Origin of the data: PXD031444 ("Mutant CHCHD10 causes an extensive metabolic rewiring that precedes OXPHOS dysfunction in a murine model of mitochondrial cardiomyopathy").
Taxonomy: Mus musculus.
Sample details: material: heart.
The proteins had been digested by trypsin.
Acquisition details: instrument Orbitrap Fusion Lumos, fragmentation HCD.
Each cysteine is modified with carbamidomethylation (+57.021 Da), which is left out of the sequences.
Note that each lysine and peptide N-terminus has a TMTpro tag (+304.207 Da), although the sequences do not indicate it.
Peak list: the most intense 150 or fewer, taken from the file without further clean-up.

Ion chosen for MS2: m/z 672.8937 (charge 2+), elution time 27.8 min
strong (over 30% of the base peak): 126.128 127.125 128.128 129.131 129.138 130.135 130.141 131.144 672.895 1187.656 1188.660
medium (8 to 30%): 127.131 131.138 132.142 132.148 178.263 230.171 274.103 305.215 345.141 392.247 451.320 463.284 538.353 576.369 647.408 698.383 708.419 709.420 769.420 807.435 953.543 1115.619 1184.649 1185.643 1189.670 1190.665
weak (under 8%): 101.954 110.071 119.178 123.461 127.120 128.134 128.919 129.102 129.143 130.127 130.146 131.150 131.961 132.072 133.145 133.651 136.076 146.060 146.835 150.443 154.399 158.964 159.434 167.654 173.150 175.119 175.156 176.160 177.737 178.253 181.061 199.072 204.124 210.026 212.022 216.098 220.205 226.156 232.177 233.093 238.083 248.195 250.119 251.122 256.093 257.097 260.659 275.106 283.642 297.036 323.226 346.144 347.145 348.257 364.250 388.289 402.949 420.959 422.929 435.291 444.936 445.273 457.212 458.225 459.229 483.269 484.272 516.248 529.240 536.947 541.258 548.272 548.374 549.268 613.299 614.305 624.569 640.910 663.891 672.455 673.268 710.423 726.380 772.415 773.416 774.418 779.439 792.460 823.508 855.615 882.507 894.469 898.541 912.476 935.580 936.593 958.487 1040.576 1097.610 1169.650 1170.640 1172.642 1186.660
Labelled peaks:
451.320,y1
538.353,y2
698.383,y3
769.420,y4
882.507,y5
953.543,y6
392.247,b1
463.284,b2
576.369,b3
647.408,b4
807.435,b5
894.469,b6
445.273,b2-H2O
364.250,a1
435.291,a2
548.374,a3
779.439,a5
663.891,p-H2O++
672.895,p++
305.215,intact tag
126.128,reporter ion
127.120,reporter ion
127.125,reporter ion
127.131,reporter ion
128.128,reporter ion
128.134,reporter ion
129.131,reporter ion
129.138,reporter ion
129.143,reporter ion
130.135,reporter ion
130.141,reporter ion
130.146,reporter ion
131.138,reporter ion
131.144,reporter ion
131.150,reporter ion
132.142,reporter ion
132.148,reporter ion
133.145,reporter ion
Potential peptides: {"SALACSK": "99%"}
Molecular formula: C45[13C]14H103N11[15N]4O17S
Monoisotopic mass: 1343.7728 Da
Error: +0.0 ppm
Explained intensity: 66%
Bonds covered: 6 of 6
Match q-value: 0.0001
Protein: Aminopeptidase N (Anpep, P97449)
Protein's organism: Mus musculus
Order not shown by the fragments: none